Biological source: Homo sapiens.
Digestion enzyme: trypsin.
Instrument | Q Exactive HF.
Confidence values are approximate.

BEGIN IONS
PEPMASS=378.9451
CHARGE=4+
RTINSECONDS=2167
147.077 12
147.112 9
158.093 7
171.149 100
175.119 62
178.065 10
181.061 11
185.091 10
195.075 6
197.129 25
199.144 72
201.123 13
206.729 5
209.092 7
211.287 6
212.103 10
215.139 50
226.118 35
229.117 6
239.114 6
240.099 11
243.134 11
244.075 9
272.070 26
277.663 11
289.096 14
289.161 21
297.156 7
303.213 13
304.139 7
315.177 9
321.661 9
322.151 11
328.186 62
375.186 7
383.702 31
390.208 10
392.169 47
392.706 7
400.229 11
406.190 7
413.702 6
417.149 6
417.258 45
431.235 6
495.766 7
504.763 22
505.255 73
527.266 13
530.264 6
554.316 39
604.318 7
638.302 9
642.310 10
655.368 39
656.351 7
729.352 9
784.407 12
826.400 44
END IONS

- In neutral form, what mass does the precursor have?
  (m/z − 1.00728) × 4 = 1511.751 Da.

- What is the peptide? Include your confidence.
  * VVEC[+57.0215]QLETHNRK (99%)

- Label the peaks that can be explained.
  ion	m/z
a_2	171.149
b_2	199.144
b_3	328.186
internal-LE-CO	215.139
y_3	417.258
y_5	655.368
y_4	554.316
y_6-H2O(2+)	383.702
y_8-NH3(2+)	504.763
internal-C[+57.0215]Q	289.096
internal-VE-CO	201.123
y_2	303.213
y_6	784.407
y_4(2+)	277.663
internal-LE	243.134
y_3-NH3	400.229
b_6	729.352
y_1	147.112
y_6(2+)	392.706
internal-VE	229.117
internal-TH	239.114

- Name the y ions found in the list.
  y1, y2, y3, y4, y5 and y6.

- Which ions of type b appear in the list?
  b2, b3 and b6.

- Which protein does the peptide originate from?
  Serine/threonine-protein kinase WNK1 (WNK1, Q9H4A3), residues 1132 to 1143.